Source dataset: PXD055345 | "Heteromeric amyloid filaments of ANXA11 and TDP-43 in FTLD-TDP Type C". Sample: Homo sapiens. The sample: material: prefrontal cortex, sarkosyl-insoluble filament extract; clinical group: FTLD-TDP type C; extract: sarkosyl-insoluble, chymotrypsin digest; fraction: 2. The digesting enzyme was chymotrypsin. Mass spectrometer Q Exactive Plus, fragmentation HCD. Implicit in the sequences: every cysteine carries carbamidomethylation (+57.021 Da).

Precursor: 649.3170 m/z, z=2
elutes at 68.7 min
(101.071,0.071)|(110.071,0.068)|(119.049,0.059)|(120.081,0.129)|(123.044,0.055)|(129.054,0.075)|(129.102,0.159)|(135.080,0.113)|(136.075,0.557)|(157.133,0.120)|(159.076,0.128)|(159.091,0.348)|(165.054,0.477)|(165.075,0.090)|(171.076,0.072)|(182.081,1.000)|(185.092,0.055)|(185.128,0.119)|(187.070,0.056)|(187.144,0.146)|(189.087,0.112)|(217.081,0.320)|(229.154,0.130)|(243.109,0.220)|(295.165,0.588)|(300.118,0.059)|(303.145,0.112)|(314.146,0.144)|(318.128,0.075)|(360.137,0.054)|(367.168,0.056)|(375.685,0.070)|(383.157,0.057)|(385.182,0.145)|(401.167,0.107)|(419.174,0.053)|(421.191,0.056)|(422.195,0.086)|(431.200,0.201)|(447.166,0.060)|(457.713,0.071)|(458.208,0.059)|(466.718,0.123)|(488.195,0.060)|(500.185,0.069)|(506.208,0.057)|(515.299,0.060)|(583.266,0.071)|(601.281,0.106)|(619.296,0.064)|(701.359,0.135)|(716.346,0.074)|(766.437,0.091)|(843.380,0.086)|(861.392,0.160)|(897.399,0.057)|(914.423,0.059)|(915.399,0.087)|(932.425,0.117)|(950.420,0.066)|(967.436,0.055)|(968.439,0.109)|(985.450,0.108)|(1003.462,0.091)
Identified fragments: 182.081 = y1; 295.165 = y2; 217.081 = b2; 318.128 = b3; 419.174 = b4; 506.208 = b5; 619.296 = b6; 861.392 = b8; 932.425 = b9; 1003.462 = b10; 300.118 = b3-18; 401.167 = b4-18; 488.195 = b5-18; 601.281 = b6-18; 843.380 = b8-18; 914.423 = b9-18; 915.399 = b9-17; 985.450 = b10-18; 189.087 = a2; 157.133 = int. AL-28; 185.128 = int. AL; 243.109 = int. NQ; 314.146 = int. NQA; 385.182 = int. NQAA; 101.071 = Q immonium; 136.075 = Y immonium
Top hit: TDTTSLNQAALY, confident, 99%
Modified residues: none
Molecular formula: C55H88N14O22
Calculated monoisotopic mass: 1296.6198 Da
Error: -0.2 ppm
Backbone bonds with an ion: 9 of 11
From protein: Peroxisomal multifunctional enzyme type 2 (HSD17B4, P51659)
Taxon: Homo sapiens
Precursor neutral mass: 1296.619 Da